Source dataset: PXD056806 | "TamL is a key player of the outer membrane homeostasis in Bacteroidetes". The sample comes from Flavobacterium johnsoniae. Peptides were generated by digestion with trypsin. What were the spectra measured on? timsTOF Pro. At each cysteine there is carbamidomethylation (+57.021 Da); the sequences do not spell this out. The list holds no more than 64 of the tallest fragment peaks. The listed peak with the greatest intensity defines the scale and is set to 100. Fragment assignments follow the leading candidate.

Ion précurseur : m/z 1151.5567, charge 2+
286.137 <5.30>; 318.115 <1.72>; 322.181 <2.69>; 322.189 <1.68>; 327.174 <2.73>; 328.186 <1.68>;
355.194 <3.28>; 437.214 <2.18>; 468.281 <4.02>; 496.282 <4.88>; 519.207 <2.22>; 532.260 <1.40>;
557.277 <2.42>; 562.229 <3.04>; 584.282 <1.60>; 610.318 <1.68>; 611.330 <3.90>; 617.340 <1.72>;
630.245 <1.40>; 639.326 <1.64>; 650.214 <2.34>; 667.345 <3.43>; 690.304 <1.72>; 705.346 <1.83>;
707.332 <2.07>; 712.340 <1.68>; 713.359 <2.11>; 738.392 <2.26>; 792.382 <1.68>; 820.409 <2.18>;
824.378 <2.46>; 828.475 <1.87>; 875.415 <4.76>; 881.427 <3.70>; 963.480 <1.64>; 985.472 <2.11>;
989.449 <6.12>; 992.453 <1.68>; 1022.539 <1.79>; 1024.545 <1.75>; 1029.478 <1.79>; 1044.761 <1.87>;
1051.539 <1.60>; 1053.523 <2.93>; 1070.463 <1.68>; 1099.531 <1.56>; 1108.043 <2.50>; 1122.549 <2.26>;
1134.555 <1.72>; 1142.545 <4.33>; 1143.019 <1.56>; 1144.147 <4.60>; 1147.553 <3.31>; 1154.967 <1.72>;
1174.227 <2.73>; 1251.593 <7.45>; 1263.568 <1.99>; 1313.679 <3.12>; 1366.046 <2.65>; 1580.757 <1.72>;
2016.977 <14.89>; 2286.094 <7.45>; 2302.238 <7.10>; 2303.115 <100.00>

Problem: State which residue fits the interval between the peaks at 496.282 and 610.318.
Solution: The two peaks differ by 114.036; this matches asparagine (N), residue mass 114.043.

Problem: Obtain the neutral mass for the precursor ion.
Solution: The m/z less the proton mass (1.00728), all multiplied by 2, is 2301.099 Da.

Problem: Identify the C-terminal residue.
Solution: Arginine, symbol R.

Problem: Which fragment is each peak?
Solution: y2 +FR = 322.189, y3 +D = 437.214, y4 +F = 584.282, y6 +GA = 712.340, y7 +Y = 875.415, y8 +N = 989.449, y10 +VY = 1251.593, y17 = 2016.977, b3 +VAD = 286.137, b5 +PI = 496.282, b6 +N = 610.318, b10 = 1051.539, b12 +VY = 1313.679, b7-NH3 = 707.332, b8-NH3 = 820.409, a5 = 468.281, parent-H2O++ = 1142.545, int(LDV) = 328.186, int(PINNLD) = 667.345

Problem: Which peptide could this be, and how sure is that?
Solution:
1. VADPINNLDVVYNYGAFDFR 99%

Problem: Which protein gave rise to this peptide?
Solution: Lnb N-terminal periplasmic domain-containing protein (BKM63_02845, A0A1J7CNL3), residues 57 to 76.

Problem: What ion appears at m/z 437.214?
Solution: m/z: 437.214 | Ion: y3 | Description: the last 3 residues (DFR), charge 1+